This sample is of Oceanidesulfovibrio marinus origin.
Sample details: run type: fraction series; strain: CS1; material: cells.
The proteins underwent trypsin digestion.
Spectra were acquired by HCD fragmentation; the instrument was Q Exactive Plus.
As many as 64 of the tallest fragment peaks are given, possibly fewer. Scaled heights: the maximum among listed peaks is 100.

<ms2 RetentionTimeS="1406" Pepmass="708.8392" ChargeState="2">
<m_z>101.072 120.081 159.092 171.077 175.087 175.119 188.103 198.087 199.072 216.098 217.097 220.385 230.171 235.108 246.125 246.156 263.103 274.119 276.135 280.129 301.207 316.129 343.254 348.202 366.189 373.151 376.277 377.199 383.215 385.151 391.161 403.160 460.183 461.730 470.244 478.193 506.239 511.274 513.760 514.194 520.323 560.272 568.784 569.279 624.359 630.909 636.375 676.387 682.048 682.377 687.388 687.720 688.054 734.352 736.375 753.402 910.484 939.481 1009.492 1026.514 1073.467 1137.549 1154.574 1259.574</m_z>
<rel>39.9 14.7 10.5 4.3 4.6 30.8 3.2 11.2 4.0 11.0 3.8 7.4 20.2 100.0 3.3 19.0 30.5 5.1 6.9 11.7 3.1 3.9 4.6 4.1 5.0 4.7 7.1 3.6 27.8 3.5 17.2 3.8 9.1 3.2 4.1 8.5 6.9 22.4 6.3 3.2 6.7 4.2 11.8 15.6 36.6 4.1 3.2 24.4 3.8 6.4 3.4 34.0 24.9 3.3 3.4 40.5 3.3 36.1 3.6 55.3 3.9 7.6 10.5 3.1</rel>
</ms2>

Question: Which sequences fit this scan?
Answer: DFQSWELQHAR, probability 0.99

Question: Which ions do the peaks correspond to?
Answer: 175.119 is y1 +R, 246.156 is y2 +A, 383.215 is y3 +H, 511.274 is y4 +Q, 624.359 is y5 +L, 753.402 is y6 +E, 939.481 is y7 +W, 470.244 is y7++, 1026.514 is y8 +S, 513.760 is y8++, 1154.574 is y9 +Q, 263.103 is b2 +DF, 391.161 is b3 +Q, 478.193 is b4 +S, 366.189 is y3-NH3, 736.375 is y6-NH3, 461.730 is y7-NH3++, 1009.492 is y8-NH3, 1137.549 is y9-NH3, 568.784 is y9-H2O++, 569.279 is y9-NH3++, 373.151 is b3-H2O, 460.183 is b4-H2O, 235.108 is a2, 188.103 is int(QS-CO), 198.087 is int(QS-H2O), 216.098 is int(QS), 246.125 is int(SW-CO), 274.119 is int(SW), 276.135 is int(FQ), 316.129 is int(WE), 385.151 is int(SWE-H2O), 403.160 is int(SWE), 101.072 is imm Q, 120.081 is imm F, 159.092 is imm W

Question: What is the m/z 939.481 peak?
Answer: You are looking at y7 at m/z 939.481, which corresponds to the last 7 residues (WELQHAR), charge 1+.

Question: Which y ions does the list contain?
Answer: y1, y2, y3, y4, y5, y6, y7, y8 and y9.

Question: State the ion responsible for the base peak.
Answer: Identity of m/z 235.108: a2 - the first 2 residues (DF), charge 1+, minus CO.

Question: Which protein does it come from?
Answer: Universal stress protein (DQK91_15740, A0A6P1ZDY6), residues 61 to 71.